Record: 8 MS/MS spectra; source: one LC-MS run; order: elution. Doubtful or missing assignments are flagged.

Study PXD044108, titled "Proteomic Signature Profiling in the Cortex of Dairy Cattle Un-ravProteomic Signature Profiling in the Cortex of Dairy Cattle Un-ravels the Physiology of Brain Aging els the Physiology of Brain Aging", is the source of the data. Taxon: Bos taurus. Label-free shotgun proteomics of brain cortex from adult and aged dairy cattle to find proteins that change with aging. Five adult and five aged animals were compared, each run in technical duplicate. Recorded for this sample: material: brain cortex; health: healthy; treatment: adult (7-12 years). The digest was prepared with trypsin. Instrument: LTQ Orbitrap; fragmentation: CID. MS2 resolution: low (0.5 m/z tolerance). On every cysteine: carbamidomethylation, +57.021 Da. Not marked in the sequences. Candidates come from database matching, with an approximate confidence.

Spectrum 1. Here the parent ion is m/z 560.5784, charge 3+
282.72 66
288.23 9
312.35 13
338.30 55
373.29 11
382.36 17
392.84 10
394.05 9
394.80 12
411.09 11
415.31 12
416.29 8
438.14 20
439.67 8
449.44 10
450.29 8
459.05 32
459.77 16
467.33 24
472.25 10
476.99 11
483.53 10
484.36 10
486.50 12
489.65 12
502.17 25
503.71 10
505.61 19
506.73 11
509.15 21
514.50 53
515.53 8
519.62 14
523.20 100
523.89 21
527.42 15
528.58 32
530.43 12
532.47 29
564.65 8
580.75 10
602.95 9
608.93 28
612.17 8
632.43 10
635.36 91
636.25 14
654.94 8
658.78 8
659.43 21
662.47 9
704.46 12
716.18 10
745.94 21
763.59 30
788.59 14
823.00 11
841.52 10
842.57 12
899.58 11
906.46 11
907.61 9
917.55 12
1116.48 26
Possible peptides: {"N(+0.98)GKDQDEEQAPEYR": "95%"}
Annotation: y4++ 282.72, y2 338.30, y6++ 382.36, b7++ 394.80, b8++ 459.05, y3 467.33, b9-H2O++ 514.50, b9++ 523.20, y4 564.65, y5 635.36, y5 iso1 636.25, b6 659.43, y6 763.59, b7 788.59, b8 917.55, b10 1116.48

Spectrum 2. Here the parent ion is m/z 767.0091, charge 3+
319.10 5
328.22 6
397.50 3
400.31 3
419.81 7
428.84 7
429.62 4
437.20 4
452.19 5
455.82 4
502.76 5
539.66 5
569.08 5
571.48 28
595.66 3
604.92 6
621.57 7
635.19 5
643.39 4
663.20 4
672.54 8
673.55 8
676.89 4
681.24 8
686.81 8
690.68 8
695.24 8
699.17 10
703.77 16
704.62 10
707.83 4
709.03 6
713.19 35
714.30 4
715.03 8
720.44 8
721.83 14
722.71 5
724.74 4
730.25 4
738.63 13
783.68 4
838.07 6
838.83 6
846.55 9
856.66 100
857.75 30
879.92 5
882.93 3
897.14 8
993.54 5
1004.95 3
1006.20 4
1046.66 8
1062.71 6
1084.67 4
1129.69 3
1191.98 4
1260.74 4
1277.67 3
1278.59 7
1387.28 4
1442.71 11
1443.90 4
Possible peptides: {"EKDSESSNDDTSFPSTPEAVR isolated at M+1": "90%"}
Annotation: y5 571.48, b11++ 604.92, y6 672.54, b13-H2O++ 713.19, b13++ 721.83, y16-H2O++ 846.55, y8 856.66, y8 iso1 857.75, b20++ 1062.71, b13 1442.71, b13 iso1 1443.90

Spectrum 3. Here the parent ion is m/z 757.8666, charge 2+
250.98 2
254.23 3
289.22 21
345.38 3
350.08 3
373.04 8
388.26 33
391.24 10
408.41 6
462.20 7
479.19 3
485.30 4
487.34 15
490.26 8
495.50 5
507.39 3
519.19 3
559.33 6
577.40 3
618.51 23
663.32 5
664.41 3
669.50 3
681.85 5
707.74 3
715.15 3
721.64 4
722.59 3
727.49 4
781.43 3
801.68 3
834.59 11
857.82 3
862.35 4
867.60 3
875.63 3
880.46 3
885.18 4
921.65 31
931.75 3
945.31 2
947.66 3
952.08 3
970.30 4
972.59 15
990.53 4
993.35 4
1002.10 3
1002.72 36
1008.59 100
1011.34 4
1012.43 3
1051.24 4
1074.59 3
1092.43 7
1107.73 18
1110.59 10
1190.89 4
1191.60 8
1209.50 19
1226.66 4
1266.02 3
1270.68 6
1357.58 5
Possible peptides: {"R(+0.98)SYVSSSEMVVGGR": "90%"}
Annotation: y3 289.22, y4 388.26, b3-NH3 391.24, b3 408.41, y5 487.34, b4-NH3 490.26, b4 507.39, b5-NH3 577.40, y6 618.51, b6-H2O 663.32, y8 834.59, b8-NH3 880.46, y9 921.65, y10-H2O 990.53, y10 1008.59, y11 1107.73, b10-NH3 1110.59, b11-NH3 1209.50, b11 1226.66, y12 1270.68

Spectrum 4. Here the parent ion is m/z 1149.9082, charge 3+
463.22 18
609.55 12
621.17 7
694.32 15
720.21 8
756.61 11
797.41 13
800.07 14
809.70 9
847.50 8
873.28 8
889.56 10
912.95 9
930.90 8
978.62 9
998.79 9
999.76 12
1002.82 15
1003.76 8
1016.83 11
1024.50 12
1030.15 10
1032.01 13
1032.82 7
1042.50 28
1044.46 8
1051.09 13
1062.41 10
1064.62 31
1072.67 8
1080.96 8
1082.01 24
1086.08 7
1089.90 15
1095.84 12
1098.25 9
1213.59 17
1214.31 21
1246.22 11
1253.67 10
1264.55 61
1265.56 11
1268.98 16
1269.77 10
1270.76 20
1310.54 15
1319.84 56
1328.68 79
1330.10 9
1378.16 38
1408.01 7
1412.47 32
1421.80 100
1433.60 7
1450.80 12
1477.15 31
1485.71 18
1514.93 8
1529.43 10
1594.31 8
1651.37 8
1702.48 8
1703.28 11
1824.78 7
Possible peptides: {"SSGASSESVQTITQSGVECLAVISEAASTPDHLK isolated at M+1": "75%", "SSGASSESVQTITQ(+0.98)SGVECLAVISEAASTPDHLK": "10%", "none of these": "15%"}
Annotation under the best match: y14++ 720.21, y7 797.41, y23+++ 809.70, y20++ 1042.50, y31+++ 1072.67, b22-H2O++ 1080.96, b22++ 1089.90, y23++ 1213.59, y24++ 1264.55, y26++ 1378.16, y27-H2O++ 1412.47, b15-NH3 1433.60, b15 1450.80, y28++ 1485.71, y29++ 1529.43, b32++ 1594.31

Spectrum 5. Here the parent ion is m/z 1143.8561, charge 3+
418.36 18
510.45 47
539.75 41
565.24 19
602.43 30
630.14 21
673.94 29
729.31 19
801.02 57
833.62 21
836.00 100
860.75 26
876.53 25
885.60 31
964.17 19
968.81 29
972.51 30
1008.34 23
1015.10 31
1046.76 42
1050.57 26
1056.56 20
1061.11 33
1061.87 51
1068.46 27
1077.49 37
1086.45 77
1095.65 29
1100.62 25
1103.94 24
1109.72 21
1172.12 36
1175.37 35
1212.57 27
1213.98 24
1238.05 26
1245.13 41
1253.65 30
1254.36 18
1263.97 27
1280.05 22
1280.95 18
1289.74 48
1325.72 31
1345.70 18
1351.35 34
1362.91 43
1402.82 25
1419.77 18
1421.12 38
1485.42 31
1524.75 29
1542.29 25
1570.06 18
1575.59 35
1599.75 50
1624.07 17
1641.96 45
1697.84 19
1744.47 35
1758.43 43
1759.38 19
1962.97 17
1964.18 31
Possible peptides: {"SSWVMTCAYAPSGNFVACGGLDNICSIYSLK isolated at M+1": "85%", "none of these": "15%"}
Annotation: y4 510.45, y15++ 836.00, y16-H2O++ 876.53, y16++ 885.60, b19-H2O++ 1015.10, b9-H2O 1068.46, b9 1086.45, y22++ 1172.12, y10 1212.57, y23++ 1253.65, b24++ 1280.05, y11 1325.72, b25-H2O++ 1351.35, y26++ 1419.77, y27++ 1485.42, y14 1599.75, b30++ 1641.96

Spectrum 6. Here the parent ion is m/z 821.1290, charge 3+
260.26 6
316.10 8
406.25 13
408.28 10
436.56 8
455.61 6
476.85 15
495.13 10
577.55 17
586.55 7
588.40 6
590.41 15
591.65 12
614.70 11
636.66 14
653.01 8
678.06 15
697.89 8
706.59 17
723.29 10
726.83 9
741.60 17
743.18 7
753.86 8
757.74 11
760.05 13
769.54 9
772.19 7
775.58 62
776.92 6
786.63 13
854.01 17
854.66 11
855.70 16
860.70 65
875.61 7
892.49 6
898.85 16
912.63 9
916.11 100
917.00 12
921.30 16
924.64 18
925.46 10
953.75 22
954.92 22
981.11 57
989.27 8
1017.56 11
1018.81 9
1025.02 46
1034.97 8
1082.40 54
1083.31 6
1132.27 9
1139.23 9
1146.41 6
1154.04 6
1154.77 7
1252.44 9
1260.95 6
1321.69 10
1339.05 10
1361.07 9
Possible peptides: {"ALLDSLQLGPDALTVHLINEVTK isolated at M+1": "75%", "ALLDSLQ(+0.98)LGPDALTVHLINEVTK": "5%", "none of these": "20%"}
Annotation under the best match: y10++ 577.55, y5 590.41, y13++ 726.83, b7 741.60, y14++ 775.58, b8 854.66, y16++ 860.70, y17++ 924.64, y8 953.75, y18++ 981.11, y19++ 1025.02, y20++ 1082.40

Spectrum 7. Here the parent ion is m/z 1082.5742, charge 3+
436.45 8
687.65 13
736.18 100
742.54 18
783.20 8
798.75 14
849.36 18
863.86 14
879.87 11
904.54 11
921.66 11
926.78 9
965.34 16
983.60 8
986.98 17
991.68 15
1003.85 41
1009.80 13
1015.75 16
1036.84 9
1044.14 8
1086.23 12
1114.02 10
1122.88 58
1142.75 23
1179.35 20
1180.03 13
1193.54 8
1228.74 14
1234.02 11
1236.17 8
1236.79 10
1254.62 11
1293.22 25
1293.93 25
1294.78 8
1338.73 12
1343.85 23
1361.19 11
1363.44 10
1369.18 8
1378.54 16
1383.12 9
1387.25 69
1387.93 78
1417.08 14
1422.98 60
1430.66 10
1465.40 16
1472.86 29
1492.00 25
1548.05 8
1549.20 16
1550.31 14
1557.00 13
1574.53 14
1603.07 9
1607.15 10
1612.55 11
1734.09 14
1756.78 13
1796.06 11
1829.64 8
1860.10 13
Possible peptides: {"LSTVASTDILATVLEEMPPFPERESSILAK isolated at M+1": "35%", "none of these": "65%"}
Annotation: y12++ 687.65, y13++ 736.18, y16-H2O++ 921.66, b10-H2O 983.60, y17++ 986.98, y28+++ 1015.75, y18++ 1036.84, y20++ 1122.88, y21++ 1179.35, b13-H2O 1254.62, y23++ 1293.22, y24++ 1343.85, y25++ 1387.25, y26++ 1422.98, y16 1860.10

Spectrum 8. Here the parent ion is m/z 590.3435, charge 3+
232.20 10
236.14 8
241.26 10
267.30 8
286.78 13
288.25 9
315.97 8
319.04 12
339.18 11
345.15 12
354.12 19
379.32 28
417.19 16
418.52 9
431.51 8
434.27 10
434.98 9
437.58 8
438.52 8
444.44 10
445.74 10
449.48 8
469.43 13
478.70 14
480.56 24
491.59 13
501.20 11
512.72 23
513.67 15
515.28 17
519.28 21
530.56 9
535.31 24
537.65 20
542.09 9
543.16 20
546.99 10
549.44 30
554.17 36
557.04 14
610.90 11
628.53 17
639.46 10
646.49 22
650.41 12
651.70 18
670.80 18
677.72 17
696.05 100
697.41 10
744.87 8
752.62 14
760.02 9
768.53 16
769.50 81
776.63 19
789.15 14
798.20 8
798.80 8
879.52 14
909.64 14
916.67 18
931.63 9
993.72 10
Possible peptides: {"PAFIPLPSAVVQAVFGR": "90%"}
Annotation: y2 232.20, a3 288.25, y3 379.32, b11++ 546.99, y5 549.44, b12++ 610.90, b6 639.46, b13++ 646.49, b14++ 696.05, b15++ 769.50, y7 776.63, b16++ 798.20, b10 993.72